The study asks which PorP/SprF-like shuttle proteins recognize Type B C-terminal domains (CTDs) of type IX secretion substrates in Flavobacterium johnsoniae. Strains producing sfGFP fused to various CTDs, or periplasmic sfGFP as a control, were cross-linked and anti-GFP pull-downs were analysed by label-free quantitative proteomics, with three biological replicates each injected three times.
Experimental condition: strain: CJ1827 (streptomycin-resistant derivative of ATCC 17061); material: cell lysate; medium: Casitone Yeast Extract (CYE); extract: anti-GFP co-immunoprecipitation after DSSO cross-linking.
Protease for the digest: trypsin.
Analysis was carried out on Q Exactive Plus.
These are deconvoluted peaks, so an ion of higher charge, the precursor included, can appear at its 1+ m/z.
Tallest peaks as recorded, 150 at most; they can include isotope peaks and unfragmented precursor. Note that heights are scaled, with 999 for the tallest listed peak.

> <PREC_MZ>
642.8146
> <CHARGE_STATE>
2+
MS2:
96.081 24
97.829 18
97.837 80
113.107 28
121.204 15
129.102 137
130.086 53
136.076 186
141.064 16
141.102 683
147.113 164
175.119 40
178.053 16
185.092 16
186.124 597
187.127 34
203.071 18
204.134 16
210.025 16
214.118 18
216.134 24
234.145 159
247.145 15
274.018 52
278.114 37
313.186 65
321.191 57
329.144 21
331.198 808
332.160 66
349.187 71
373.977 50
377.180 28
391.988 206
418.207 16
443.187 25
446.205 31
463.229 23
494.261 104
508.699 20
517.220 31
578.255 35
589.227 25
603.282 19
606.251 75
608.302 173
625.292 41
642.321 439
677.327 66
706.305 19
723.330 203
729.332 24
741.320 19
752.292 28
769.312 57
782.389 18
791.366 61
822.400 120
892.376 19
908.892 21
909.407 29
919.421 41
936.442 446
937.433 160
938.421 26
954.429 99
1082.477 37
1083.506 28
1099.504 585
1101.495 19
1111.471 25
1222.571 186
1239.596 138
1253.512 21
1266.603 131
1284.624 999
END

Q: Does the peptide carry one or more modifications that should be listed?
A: Yes. Modification list: carbamidomethylation on the N-terminus.

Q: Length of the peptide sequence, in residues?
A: Its length is 10 residues.

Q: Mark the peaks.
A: 147.11 y1 | 234.15 y2 | 331.20 y3 | 494.26 y4 | 608.30 y5 | 723.33 y6 | 822.40 y7 | 936.44 y8 | 1099.50 y9 | 186.12 b1 | 349.19 b2 | 463.23 b3 | 677.33 b5 | 791.37 b6 | 954.43 b7 | 129.10 y1-H2O | 130.09 y1-NH3 | 216.13 y2-H2O | 313.19 y3-H2O | 706.31 y6-NH3 | 919.42 y8-NH3 | 1082.48 y9-NH3 | 332.16 b2-NH3 | 446.21 b3-NH3 | 321.19 a2 | 1284.62 precursor | 185.09 int PS | 214.12 int NV | 278.11 int YN | 329.14 int NVD | 377.18 int YNV | 443.19 int NVDN | 136.08 immonium Y | 187.13 b1 13C

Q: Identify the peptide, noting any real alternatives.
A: [Carbamidomethyl]-KYNVDNYPSK (0.85) or K[Carbamidomethyl]YNVDNYPSK (0.05)

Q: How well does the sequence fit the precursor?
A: Since the calculated m/z is 642.8146, the error works out to 0.0 ppm.